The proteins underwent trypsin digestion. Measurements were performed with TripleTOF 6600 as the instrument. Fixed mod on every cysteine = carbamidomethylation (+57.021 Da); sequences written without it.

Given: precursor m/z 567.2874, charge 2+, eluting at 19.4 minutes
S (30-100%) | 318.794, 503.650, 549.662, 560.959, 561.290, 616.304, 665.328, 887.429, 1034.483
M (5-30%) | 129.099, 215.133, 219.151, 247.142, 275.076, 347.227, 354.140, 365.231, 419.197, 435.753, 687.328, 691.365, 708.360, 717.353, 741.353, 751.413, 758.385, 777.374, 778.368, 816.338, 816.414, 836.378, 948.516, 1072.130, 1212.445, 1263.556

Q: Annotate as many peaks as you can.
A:
- 219.151: a(2)
- 247.142: b(2)
- 616.304: y(5)
- 687.328: y(6)
- 741.353: y(7)-17
- 758.385: y(7)
- 887.429: y(8)
- 1034.483: y(9)

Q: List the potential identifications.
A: VFEAAPQESR, probability 90%

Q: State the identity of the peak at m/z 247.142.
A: Peak m/z 247.142 -> b(2): the first 2 residues (VF), charge 1+.

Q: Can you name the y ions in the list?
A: y5, y6, y7, y8 and y9.